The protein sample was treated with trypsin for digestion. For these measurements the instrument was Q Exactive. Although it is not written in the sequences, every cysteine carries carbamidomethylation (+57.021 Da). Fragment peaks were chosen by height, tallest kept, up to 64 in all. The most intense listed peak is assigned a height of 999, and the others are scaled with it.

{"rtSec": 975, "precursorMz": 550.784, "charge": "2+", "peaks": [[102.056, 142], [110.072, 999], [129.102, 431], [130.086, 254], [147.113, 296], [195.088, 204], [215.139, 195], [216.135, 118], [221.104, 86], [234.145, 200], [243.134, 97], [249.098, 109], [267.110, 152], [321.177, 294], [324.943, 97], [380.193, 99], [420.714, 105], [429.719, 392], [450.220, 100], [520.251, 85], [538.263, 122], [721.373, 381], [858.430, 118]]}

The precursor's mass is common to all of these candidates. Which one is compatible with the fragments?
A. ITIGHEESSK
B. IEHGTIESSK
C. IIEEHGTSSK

B.

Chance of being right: 0.99
Peak identities:
147.113  y1
234.145  y2
321.177  y3
450.220  y4
721.373  y7
858.430  y8
429.719  y8(2+)
243.134  b2
380.193  b3
538.263  b5
129.102  y1-H2O
130.086  y1-NH3
216.135  y2-H2O
420.714  y8-H2O(2+)
520.251  b5-H2O
215.139  a2
195.088  internal HG
249.098  internal EH-H2O
267.110  internal EH
102.056  E immonium
110.072  H immonium